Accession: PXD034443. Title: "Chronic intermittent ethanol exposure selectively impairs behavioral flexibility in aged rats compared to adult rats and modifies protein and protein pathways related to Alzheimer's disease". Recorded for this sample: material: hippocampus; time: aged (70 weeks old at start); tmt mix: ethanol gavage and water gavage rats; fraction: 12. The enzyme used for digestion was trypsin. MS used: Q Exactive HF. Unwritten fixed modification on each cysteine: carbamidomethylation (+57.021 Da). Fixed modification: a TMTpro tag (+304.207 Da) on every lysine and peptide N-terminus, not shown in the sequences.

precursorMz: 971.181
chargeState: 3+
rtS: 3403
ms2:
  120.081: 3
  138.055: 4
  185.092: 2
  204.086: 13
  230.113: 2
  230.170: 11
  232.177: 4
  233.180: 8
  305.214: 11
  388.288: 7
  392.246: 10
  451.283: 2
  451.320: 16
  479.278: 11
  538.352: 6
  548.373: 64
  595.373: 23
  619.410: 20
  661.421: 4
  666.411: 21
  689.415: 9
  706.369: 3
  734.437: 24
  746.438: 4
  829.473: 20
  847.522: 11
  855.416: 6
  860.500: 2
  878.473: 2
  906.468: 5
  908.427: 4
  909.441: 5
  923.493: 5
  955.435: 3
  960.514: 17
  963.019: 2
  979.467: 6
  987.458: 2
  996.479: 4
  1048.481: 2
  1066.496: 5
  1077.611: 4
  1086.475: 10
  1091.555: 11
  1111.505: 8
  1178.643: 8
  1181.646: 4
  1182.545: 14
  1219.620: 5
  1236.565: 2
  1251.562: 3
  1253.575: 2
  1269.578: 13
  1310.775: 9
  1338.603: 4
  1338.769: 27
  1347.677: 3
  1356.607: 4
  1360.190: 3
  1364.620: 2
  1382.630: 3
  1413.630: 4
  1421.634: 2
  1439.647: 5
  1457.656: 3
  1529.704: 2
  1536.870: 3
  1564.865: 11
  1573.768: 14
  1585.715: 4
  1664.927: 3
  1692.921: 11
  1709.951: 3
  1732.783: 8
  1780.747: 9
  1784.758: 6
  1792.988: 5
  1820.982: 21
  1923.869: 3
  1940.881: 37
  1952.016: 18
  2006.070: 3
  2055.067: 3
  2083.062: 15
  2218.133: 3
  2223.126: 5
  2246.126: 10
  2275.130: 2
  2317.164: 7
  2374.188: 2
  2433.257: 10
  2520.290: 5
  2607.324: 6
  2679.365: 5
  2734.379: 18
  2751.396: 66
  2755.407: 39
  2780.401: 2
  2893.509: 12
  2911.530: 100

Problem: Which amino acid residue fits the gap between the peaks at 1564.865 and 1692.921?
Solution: For a gap of 128.056, the match is glutamine (Q), with residue mass 128.059.

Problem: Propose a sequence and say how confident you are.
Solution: SSPLGCKPEQQMMYAGSK
Assignment confidence: 99%

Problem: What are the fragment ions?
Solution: 305.21 (cleaved tag) | 392.25 (b1) | 451.28 (a2) | 451.32 (y1) | 479.28 (b2) | 538.35 (y2) | 595.37 (y3) | 661.42 (a4) | 666.41 (y4) | 689.42 (b4) | 746.44 (b5) | 829.47 (y5) | 860.50 (int. PLGCK) | 878.47 (a6) | 906.47 (b6) | 960.51 (y6) | 1091.56 (y7) | 1219.62 (y8) | 1310.78 (a7) | 1338.77 (b7) | 1347.68 (y9) | 1536.87 (a9) | 1564.87 (b9) | 1573.77 (y11) | 1664.93 (a10) | 1692.92 (b10) | 1792.99 (a11) | 1820.98 (b11) | 1952.02 (b12) | 2006.07 (y12) | 2055.07 (a13) | 2083.06 (b13) | 2218.13 (a14) | 2223.13 (y14) | 2246.13 (b14) | 2317.16 (b15) | 2374.19 (b16) | 2433.26 (y16) | 2520.29 (y17) | 2911.53 (precursor)

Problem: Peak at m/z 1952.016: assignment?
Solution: m/z 1952.016 corresponds to b12, i.e. the first 12 residues (SSPLGCKPEQQM), charge 1+.